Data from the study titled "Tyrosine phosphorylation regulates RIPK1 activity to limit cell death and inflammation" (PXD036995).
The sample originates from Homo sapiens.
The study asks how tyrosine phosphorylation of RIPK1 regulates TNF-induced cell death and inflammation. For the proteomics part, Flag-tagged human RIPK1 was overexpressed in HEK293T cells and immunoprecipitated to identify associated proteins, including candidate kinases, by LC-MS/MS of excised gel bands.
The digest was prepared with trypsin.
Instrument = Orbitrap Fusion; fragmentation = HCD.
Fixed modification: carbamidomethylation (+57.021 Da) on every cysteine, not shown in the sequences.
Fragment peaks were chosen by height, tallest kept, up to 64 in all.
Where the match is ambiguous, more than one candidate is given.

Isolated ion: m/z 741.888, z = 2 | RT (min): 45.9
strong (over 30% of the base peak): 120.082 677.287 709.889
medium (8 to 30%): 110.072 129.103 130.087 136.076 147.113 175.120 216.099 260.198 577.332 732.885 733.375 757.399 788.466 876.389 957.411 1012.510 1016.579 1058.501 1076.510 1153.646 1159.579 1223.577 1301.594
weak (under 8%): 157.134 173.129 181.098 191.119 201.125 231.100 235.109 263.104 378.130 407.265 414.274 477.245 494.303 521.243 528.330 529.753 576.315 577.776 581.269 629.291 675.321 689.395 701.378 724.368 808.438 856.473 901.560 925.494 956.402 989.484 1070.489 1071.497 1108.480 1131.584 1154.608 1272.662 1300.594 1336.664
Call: RM[Oxidation]LEESNLSFLK (0.99)
Mods: oxidation on M2
Monoisotopic mass: 1481.7548 Da
Bonds covered: 6 of 11
From protein: Caspase-8 (CASP8, Q14790)
Species: Homo sapiens
Measured neutral mass: 1481.761 Da
Interpreted peaks: imm. F 120.082; y1-H2O 129.103; y1-NH3 130.087; y1 147.113; y2 260.198; y3 407.265; y4 494.303; b9-H2O^2 529.753; b5 675.321; prec-CH4SO^2 709.889; prec-H2O^2 732.885; prec-NH3^2 733.375; b7 876.389; b8 989.484; b9-CH4SO 1012.510; b9-H2O 1058.501; b9 1076.510; b10-CH4SO 1159.579; b10 1223.577; b11-CH4SO 1272.662; b11 1336.664